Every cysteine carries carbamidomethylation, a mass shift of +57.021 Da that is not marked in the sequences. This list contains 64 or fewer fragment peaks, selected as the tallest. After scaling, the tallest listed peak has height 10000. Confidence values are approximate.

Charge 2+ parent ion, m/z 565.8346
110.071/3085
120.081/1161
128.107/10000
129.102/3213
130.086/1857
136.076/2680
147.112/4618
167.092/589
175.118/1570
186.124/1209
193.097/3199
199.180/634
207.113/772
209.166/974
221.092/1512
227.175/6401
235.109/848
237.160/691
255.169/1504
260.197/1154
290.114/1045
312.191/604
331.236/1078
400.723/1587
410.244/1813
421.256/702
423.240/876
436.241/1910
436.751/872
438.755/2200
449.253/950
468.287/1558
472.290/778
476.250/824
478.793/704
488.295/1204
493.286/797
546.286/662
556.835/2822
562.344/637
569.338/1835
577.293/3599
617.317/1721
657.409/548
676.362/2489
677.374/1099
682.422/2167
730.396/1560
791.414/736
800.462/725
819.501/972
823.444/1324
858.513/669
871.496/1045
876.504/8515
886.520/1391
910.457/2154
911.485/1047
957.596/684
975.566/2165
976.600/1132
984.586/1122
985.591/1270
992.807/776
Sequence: (ac)-IVGHLTHALK (confident, 99%)
Modified residues: acetylation on the N-terminus; Formula: C52H87N15O13; Explained intensity: 56%; Bond coverage: 9 of 9; Protein: Acetyl-CoA acetyltransferase, mitochondrial (ACAT1, P24752); Residues: 394-403; Taxon: Homo sapiens; Measured neutral mass: 1129.655 Da; Residues whose order the peaks leave open: none
Peak annotations:
110.071/3085 = imm(H)
120.081/1161 = n/a
128.107/10000 = a1
129.102/3213 = y1-18
130.086/1857 = y1-17
136.076/2680 = n/a
147.112/4618 = y1
167.092/589 = n/a
175.118/1570 = n/a
186.124/1209 = n/a
193.097/3199 = n/a
199.180/634 = n/a
207.113/772 = n/a
209.166/974 = n/a
221.092/1512 = n/a
227.175/6401 = a2
235.109/848 = n/a
237.160/691 = b2-18
255.169/1504 = b2
260.197/1154 = y2
290.114/1045 = n/a
312.191/604 = b3
331.236/1078 = y3
400.723/1587 = b7^2
410.244/1813 = y7^2
421.256/702 = a4
423.240/876 = n/a
436.241/1910 = b8^2
436.751/872 = n/a
438.755/2200 = y8^2
449.253/950 = b4
468.287/1558 = y4
472.290/778 = n/a
476.250/824 = n/a
478.793/704 = n/a
488.295/1204 = n/a
493.286/797 = n/a
546.286/662 = n/a
556.835/2822 = precursor-18^2
562.344/637 = n/a
569.338/1835 = y5
577.293/3599 = n/a
617.317/1721 = n/a
657.409/548 = n/a
676.362/2489 = n/a
677.374/1099 = n/a
682.422/2167 = y6
730.396/1560 = n/a
791.414/736 = n/a
800.462/725 = n/a
819.501/972 = n/a
823.444/1324 = n/a
858.513/669 = n/a
871.496/1045 = n/a
876.504/8515 = y8
886.520/1391 = n/a
910.457/2154 = n/a
911.485/1047 = n/a
957.596/684 = n/a
975.566/2165 = y9
976.600/1132 = n/a
984.586/1122 = n/a
985.591/1270 = n/a
992.807/776 = n/a

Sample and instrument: Species: Homo sapiens. Protease: trypsin. Dissociation method: HCD.